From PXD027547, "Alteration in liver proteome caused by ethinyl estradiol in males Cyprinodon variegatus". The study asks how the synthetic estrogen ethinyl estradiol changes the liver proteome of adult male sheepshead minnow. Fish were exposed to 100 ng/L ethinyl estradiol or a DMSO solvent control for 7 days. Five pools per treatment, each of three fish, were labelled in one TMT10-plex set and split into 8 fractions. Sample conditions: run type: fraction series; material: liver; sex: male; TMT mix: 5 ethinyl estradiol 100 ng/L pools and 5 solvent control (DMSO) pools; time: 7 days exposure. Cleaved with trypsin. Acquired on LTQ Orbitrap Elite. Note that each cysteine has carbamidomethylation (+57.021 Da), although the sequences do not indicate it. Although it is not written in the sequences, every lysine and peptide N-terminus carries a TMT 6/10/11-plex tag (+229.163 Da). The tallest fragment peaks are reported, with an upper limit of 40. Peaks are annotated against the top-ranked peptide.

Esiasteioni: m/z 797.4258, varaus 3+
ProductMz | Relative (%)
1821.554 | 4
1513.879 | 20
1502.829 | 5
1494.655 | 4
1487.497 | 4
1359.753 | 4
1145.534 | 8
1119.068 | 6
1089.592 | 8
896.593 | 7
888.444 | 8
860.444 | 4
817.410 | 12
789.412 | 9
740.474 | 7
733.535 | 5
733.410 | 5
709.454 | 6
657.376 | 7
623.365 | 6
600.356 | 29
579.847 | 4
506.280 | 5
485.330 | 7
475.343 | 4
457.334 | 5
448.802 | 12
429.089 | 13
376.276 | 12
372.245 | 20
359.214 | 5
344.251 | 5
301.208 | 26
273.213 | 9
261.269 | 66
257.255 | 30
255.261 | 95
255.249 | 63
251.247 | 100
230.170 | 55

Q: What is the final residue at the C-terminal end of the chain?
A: It is lysine (K).

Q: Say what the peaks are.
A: 376.28: y(1) | 733.54: y(2) | 896.59: y(3) | 448.80: y(3)++ | 579.85: y(5)++ | 623.37: y(6)++ | 1502.83: y(9) | 301.21: b(1) | 372.25: b(2) | 485.33: b(3) | 600.36: b(4) | 657.38: b(5) | 817.41: b(6) | 888.44: b(7) | 1145.53: b(10) | 273.21: a(1) | 344.25: a(2) | 457.33: a(3) | 789.41: a(6) | 860.44: a(7) | 230.17: whole tag

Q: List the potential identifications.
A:
* AALDGCAAADSFDYKK (very high)

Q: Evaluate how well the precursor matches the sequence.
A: The theoretical m/z is 797.4258, which gives an error of 0.0 ppm.

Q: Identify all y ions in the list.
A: y1, y2, y3, y5, y6 and y9.

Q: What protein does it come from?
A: Parvalbumin (A0A3Q2D059), residues 13 to 28.

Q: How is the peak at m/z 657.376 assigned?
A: At m/z 657.376 the ion is b(5), which denotes the first 5 residues (AALDG), charge 1+.